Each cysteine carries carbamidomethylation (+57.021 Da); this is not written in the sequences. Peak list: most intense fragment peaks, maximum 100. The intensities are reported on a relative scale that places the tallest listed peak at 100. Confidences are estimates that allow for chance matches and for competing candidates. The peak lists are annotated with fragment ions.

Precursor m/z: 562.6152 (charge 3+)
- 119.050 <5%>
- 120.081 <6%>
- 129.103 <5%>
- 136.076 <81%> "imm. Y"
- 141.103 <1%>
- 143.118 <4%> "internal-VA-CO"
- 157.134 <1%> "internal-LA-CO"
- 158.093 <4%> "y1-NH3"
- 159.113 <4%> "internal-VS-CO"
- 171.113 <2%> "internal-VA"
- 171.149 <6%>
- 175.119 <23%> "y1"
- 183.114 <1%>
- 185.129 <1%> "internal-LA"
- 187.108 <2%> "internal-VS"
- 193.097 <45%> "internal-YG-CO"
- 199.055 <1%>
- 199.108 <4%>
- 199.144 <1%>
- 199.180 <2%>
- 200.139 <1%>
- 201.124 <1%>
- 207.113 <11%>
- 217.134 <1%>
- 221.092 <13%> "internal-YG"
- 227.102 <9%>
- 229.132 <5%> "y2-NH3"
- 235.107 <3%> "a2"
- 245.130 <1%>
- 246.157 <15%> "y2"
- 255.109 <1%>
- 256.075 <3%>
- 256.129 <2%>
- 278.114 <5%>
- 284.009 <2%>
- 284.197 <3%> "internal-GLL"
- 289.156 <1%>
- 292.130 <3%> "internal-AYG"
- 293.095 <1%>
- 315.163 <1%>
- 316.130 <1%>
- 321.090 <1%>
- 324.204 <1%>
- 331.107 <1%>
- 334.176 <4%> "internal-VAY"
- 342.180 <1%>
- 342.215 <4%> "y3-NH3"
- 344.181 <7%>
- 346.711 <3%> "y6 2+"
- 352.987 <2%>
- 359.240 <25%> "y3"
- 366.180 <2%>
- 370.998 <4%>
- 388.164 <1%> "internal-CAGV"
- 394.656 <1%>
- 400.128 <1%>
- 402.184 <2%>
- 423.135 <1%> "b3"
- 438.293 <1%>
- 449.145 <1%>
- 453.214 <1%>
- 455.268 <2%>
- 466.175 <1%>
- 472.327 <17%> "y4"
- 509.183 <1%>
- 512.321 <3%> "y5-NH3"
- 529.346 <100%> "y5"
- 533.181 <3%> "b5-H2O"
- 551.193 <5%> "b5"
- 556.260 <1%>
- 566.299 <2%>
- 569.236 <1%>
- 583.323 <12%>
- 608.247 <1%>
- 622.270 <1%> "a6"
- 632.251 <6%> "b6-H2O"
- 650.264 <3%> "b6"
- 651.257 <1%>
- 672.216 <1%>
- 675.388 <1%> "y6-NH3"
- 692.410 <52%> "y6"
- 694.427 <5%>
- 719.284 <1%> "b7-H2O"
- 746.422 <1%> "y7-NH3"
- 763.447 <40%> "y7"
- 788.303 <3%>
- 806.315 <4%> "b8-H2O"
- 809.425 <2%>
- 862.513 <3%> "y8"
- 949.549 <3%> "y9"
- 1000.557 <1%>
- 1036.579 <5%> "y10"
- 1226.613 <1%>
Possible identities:
1) (ac)-YGCAGVSSVAYGLLAR, probability 0.99
Mods: acetylation on the N-terminus
Calculated mass: 1684.8243 Da
Matched intensity: 78%
Protein: Glutaryl-CoA dehydrogenase, mitochondrial (GCDH, Q92947)
Protein's organism: Homo sapiens
Neutral mass: 1684.824 Da
Order taken from the database: Y1-C3, A4-G5

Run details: Sample source (organism): Homo sapiens. Ion dissociation was performed by HCD.